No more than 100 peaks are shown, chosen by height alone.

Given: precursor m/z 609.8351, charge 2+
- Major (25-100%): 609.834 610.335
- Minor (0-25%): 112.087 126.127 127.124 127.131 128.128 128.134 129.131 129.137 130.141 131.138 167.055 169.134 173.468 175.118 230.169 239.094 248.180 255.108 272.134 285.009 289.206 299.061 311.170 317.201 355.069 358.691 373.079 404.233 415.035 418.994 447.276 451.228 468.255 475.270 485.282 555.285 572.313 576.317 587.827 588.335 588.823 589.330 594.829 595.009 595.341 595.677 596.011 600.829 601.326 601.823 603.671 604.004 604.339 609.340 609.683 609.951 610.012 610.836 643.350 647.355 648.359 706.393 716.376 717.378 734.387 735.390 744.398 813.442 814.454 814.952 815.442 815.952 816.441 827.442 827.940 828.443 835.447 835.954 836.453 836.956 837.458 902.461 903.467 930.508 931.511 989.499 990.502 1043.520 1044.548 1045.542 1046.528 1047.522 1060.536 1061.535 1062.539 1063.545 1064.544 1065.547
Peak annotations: y1 (175.118) | y4 (485.282) | y5 (572.313) | y6 (643.350) | y7 (744.398) | y8 (815.442) | y9 (902.461) | b1 (317.201) | b2 (404.233) | b3 (475.270) | b4 (576.317) | b5 (647.355) | b6 (734.387) | b8 (930.508) | b9 (1044.548) | y2-NH3 (272.134) | y4-NH3 (468.255) | y5-NH3 (555.285) | b6-H2O (716.376) | a1 (289.206) | a3 (447.276) | a6 (706.393) | precursor-H2O++ (600.829) | precursor++ (609.834) | int PVN (311.170) | imm(R-NH3) (112.087) | intact tag (230.169) | reporter (126.127) | reporter (127.124) | reporter (127.131) | reporter (128.128) | reporter (128.134) | reporter (129.131) | reporter (129.137) | reporter (130.141) | reporter (131.138) | precursor-H2O++ M+1 (601.326) | precursor-H2O++ M+2 (601.823) | precursor++ M+1 (610.335) | precursor++ M+2 (610.836) | b5 M+1 (648.359) | b6-H2O M+1 (717.378) | b6 M+1 (735.390) | y8 M+1 (816.441) | y9 M+1 (903.467) | b8 M+1 (931.511) | b9 M+1 (1045.542)
Top hit: (tmt)-SSATASPVNR (confident)
Mods: a TMT 6/10/11-plex tag on the N-terminus
Calculated mass: 1217.6567 Da
Bond coverage: 8 of 9
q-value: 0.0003
Residues whose order the peaks leave open: P7-V8

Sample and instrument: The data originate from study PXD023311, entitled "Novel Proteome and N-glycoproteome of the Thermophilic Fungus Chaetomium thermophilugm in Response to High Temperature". This sample is of Thermochaetoides thermophila origin. The sample: strain: CGMCC 3.17990; material: mycelium; medium: CCM medium; time: 3 days growth; temperature: 30, 50 and 55 °C mixed in one TMT set; fraction: 6. The digesting enzyme was trypsin. Peptides were fragmented with HCD and the spectra were recorded on Q Exactive Plus.